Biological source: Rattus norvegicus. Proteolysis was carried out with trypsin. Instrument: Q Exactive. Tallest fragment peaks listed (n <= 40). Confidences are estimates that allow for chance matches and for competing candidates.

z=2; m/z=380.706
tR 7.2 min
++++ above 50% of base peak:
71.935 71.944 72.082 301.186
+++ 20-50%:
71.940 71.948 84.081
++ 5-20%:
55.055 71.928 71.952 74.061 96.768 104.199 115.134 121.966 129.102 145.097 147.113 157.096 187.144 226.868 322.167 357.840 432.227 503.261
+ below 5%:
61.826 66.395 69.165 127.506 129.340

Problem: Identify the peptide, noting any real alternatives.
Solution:
  VGTAMPGK | 99%

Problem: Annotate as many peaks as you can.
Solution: 72.082 (immonium V), 74.061 (immonium T), 84.081 (immonium K-NH3), 129.102 (a2), 147.113 (y1), 157.096 (b2), 301.186 (y3), 322.167 (y7-H2O^2+), 432.227 (y4), 503.261 (y5)

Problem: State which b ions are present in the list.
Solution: b2.

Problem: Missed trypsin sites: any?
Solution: No missed cleavages.